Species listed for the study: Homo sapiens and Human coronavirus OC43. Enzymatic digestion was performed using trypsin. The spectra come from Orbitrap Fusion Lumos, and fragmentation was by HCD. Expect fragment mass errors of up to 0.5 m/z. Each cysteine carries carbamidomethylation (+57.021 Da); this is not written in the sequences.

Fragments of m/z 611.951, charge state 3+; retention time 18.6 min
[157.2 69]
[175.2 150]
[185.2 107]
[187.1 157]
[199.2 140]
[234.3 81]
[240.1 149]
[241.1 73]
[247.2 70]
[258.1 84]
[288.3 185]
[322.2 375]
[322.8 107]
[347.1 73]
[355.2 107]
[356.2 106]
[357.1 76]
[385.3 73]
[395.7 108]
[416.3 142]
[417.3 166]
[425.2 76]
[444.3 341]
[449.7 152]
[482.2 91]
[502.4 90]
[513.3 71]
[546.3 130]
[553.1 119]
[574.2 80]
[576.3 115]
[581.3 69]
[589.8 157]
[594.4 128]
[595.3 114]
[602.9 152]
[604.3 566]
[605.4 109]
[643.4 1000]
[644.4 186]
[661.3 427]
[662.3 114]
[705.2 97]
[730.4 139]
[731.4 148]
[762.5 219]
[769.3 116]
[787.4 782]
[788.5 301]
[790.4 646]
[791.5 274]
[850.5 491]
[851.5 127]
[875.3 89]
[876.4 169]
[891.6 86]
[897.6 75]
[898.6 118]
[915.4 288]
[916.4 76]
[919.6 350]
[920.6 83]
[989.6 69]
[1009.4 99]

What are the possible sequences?
RSSLCGEEQGSPEELR, probability 99%

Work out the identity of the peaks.
175.2 y1+, 288.3 y2+, 322.2 y5++, 395.7 b7++, 416.3 a4+, 417.3 y3+, 444.3 b4+, 546.3 y4+, 553.1 b10++, 576.3 a5+, 604.3 b5+, 605.4 b5+ isotope, 643.4 y5+, 644.4 y5+ isotope, 661.3 b6+, 662.3 b6+ isotope, 730.4 y6+, 787.4 y7+, 788.5 y7+ isotope, 790.4 b7+, 791.5 b7+ isotope, 897.6 y8-H2O+, 915.4 y8+, 916.4 y8+ isotope, 919.6 b8+, 920.6 b8+ isotope

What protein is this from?
Kinesin-like protein KIF7 (KIF7, Q2M1P5, Homo sapiens), residues 1279 to 1294.

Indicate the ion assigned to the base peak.
At m/z 643.4 the ion is y5+, which denotes the last 5 residues (PEELR), charge 1+.

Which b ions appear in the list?
b4, b5, b6, b7, b8 and b10.

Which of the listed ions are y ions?
y1, y2, y3, y4, y5, y6, y7 and y8.